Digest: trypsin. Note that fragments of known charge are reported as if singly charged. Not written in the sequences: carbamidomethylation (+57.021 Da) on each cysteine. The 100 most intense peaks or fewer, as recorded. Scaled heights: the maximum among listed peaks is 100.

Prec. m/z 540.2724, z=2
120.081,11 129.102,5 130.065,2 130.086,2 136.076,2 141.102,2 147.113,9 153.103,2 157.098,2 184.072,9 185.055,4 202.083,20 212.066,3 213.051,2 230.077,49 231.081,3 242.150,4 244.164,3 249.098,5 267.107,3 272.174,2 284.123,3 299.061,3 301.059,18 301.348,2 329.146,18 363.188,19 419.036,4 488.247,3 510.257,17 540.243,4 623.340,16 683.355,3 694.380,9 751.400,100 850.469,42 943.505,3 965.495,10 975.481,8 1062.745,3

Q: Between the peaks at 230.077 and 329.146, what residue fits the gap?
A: Gap 99.069: valine (V), residue mass 99.068.

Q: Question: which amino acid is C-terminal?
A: K (lysine).

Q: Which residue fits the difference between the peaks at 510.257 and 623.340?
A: The gap comes to 113.083. The residue that fits is leucine or isoleucine (L/I), residue mass 113.084.

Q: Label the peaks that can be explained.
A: y1 147.113 | y3 363.188 | y4 510.257 | y5 623.340 | y6 694.380 | y7 751.400 | y8 850.469 | y9 965.495 | b2 230.077 | b3 329.146 | y1-H2O 129.102 | y1-NH3 130.086 | b2-H2O 212.066 | b2-NH3 213.051 | a2 202.083 | internal-VG 157.098 | internal-GAI 242.150 | F immonium 120.081 | b2 isotope 231.081

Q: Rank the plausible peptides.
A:
- NDVGAIFSEK - almost certain, 99%

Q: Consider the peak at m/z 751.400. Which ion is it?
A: m/z 751.400, ion y7, the last 7 residues (GAIFSEK), charge 1+.